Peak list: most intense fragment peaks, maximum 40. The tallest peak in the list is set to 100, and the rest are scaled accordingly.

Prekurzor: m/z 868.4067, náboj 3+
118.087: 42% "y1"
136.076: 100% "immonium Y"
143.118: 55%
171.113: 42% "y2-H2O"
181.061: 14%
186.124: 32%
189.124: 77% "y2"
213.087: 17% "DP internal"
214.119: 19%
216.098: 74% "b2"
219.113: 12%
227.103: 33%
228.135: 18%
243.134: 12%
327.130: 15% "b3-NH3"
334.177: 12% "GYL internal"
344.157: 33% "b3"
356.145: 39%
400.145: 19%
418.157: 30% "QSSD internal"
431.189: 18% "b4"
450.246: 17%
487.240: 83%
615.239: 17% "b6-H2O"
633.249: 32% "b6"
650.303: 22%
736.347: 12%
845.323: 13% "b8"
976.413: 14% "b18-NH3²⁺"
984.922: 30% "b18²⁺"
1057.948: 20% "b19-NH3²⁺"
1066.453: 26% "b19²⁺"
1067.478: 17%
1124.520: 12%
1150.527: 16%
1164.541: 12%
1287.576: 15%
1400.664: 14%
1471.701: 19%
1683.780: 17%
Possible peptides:
* SQQSSDPDPNC[Carbamidomethyl]VDRPVEGYLAVAV, 90%
Theoretical neutral mass: 2602.1969 Da; Mass error: +0.5 ppm; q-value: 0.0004; Protein's organism: Homo sapiens; Peptide ends: one end was not made by the enzyme

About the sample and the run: The sample material stems from Homo sapiens. Sample details: material: sputum. Protease: trypsin. Mass spectrometer used: Q Exactive HF.